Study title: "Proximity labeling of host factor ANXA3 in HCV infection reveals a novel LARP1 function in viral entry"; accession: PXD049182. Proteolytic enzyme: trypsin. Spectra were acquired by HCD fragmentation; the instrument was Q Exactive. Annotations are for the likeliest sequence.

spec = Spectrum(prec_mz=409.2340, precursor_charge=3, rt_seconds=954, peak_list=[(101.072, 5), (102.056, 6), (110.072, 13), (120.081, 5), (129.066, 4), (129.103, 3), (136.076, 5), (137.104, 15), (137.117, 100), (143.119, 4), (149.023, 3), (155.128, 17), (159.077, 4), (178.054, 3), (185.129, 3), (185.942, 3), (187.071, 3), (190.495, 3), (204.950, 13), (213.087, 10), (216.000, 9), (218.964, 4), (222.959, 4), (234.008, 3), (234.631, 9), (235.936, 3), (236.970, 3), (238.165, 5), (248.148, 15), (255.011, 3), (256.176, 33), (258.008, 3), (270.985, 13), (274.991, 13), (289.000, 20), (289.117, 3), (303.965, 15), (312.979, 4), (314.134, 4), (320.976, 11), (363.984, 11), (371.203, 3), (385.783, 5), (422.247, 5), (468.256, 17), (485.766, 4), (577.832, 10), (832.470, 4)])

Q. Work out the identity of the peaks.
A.
155.128	y1
256.176	y2
371.203	y3
468.256	y4
234.631	y4++
832.470	y7
577.832	y10++
129.066	b2
485.766	b9++
137.117	y1-H2O
238.165	y2-H2O
101.072	a2
314.134	internal PDT
422.247	internal GEK[Label:13C(6)15N(2)]V
102.056	imm(E)

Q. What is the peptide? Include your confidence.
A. AGEK[Label:13C(6)15N(2)]VEK[Label:13C(6)15N(2)]PDTK[Label:13C(6)15N(2)]
ID confidence: confident, 99%

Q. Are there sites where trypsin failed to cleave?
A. None were missed.

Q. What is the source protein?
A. Large ribosomal subunit protein eL6 (RPL6, Q02878, Homo sapiens), residues 2 to 12.

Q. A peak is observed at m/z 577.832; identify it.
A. m/z 577.832 is identified as y10++, representing the last 10 residues (GEKVEKPDTK), charge 2+.

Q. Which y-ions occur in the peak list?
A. y1, y2, y3, y4, y7 and y10.